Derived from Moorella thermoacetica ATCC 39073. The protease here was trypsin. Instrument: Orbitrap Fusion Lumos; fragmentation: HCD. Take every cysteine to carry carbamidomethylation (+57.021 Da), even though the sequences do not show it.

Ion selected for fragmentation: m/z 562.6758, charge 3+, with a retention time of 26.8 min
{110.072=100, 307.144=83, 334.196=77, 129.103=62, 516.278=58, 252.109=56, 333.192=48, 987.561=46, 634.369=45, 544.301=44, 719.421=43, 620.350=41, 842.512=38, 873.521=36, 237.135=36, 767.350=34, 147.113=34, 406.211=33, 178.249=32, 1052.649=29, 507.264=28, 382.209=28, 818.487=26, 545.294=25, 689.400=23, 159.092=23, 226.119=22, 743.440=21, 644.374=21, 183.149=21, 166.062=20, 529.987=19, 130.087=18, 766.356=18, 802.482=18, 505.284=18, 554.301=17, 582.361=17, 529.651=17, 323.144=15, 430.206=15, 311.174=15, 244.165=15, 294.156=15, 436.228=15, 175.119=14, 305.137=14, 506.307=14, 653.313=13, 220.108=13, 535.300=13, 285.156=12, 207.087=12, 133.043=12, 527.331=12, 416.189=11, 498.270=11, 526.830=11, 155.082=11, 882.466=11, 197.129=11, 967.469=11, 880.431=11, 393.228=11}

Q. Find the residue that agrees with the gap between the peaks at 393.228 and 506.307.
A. For a gap of 113.079, the match is leucine or isoleucine (L/I), with residue mass 113.084.

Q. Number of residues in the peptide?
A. 17 residues in total.

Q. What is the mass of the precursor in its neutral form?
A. The value is 1685.006 Da, the product of (m/z − 1.00728) and 3.

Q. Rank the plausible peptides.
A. VHGVIQPIVVKPAGSGK
Certainty: 0.99

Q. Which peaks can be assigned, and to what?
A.
mz,ion
147.11,y_1
516.28,y_6
644.37,y_7
743.44,y_8
842.51,y_9
1052.65,y_11
526.83,y_11++
529.65,y_16+++
237.14,b_2
294.16,b_3
393.23,b_4
506.31,b_5
634.37,b_6
129.10,y_1-H2O
130.09,y_1-NH3
498.27,y_6-H2O
226.12,int PAG
110.07,H immonium
527.33,y_11++ isotope
529.99,y_16+++ isotope
Likely interfering peptide: HNAIAIVVCK (2+), giving b_2 252.11, y_2 307.14, b_3 323.14, y_3 406.21, b_4 436.23, y_4 505.28, b_6 620.35, y_6 689.40, b_7 719.42, b_8 818.49, y_8 873.52, y_9 987.56